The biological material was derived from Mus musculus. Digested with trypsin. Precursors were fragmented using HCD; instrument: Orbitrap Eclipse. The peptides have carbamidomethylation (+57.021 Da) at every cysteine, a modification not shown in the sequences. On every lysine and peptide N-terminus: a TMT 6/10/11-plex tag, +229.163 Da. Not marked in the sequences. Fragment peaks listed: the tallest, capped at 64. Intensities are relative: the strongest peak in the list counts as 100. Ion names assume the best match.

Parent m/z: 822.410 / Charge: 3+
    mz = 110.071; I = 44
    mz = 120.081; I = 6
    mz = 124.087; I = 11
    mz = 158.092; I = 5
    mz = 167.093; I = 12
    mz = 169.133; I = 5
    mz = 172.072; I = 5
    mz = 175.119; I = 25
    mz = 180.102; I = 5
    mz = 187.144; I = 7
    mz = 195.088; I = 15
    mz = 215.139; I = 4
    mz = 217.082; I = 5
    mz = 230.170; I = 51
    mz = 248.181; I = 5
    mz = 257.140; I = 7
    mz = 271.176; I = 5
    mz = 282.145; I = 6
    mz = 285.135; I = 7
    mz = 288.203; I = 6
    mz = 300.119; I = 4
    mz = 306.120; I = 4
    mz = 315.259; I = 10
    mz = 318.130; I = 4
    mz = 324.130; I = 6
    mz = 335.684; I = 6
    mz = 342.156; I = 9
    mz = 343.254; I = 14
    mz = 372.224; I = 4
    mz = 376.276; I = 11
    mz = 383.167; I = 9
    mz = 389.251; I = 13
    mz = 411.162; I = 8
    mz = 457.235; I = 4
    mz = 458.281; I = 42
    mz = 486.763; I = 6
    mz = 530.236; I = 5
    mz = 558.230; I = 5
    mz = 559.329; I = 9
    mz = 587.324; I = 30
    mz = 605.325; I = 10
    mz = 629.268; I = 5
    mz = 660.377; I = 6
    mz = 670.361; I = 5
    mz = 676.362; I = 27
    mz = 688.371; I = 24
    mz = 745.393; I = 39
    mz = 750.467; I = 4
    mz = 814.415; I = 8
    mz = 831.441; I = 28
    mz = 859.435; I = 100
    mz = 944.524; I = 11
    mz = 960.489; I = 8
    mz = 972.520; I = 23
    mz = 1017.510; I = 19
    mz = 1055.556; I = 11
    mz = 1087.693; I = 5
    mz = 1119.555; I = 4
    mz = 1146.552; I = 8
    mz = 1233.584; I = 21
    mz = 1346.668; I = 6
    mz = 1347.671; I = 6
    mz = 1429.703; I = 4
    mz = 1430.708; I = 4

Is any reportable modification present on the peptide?
Yes; oxidation on M8.

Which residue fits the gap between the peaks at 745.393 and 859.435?
That is a gap of 114.042, so it matches asparagine (N) (residue mass 114.043).

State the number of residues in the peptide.
Length: 20 residues.

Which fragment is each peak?
859.435 [b6+]; 230.170 [whole tag]; 110.071 [imm H]; 458.281 [b2+]; 745.393 [b5+]; 587.324 [b3+]; 831.441 [a6+]; 676.362 [y6+]; 175.119 [y1+]; 688.371 [b4+]; 972.520 [b7+]; 1233.584 [y11+]; 1017.510 [y9+]; 195.088 [internal GH]; 343.254 [b1+]; 389.251 [y3+]; 167.093 [internal GH-CO]; 944.524 [a7+]; 1055.556 [b8-CH4SO+]; 605.325 [y5+]; 315.259 [a1+]; 559.329 [a3+]; 342.156 [internal GHF]; 960.489 [y8+]; 411.162 [internal SEGH]; 1146.552 [y10+]; 285.135 [internal HF]; 257.140 [internal HF-CO]; 187.144 [internal TI-CO]; 1347.671 [y12+ 13C]; 288.203 [y2+]; 660.377 [a4+]; 324.130 [internal EGH]; 1346.668 [y12+]; 120.081 [imm F]; 158.092 [y1-NH3+]; 217.082 [internal SE]; 172.072 [internal GN]; 271.176 [y2-NH3+]; 670.361 [b4-H2O+]; 1430.708 [b11-H2O+]; 1119.555 [b8+]; 300.119 [internal SET-H2O]; 318.130 [internal SET]; 372.224 [y3-NH3+]; 306.120 [internal EGH-H2O]; 1429.703 [y13-CH4SO+]; 215.139 [internal TI]

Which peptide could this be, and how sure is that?
LDETGNLM(ox)ISEGHFASETIR, probability 99%